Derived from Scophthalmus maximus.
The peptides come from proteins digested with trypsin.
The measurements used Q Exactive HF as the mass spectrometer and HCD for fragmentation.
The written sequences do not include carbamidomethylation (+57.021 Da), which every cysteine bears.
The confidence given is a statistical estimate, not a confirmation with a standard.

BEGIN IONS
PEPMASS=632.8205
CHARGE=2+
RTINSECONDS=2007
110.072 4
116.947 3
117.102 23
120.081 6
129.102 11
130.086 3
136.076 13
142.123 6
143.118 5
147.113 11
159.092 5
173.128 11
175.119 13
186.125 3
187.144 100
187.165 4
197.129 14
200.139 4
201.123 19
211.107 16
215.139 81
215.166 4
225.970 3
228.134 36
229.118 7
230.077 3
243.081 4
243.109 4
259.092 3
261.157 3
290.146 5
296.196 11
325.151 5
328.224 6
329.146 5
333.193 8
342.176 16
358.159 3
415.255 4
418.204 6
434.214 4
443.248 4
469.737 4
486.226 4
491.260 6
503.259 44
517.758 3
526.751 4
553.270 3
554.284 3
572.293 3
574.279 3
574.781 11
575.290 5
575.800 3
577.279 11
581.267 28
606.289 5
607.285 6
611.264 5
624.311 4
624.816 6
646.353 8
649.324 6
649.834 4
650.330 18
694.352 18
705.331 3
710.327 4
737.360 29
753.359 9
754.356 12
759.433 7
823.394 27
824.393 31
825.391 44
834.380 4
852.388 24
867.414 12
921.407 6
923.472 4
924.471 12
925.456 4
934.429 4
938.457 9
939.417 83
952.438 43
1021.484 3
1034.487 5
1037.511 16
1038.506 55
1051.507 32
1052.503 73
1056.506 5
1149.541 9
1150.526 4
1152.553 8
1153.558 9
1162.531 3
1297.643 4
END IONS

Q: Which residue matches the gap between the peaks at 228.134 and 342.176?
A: A difference of 114.042 is observed; it matches asparagine (N), residue mass 114.043.

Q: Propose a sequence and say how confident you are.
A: VQNVAFDSAWK
P(correct): 0.99

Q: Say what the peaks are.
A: 120.08 Imm-F, 129.10 y1-H2O, 130.09 y1-NH3, 147.11 y1, 159.09 Imm-W, 200.14 a2, 211.11 b2-NH3, 228.13 b2, 325.15 b3-NH3, 333.19 y2, 342.18 b3, 491.26 y4, 574.28 y10-H2O 2+, 606.29 y5, 624.31 p-NH3 2+, 753.36 y6, 824.39 y7, 923.47 y8, 1037.51 y9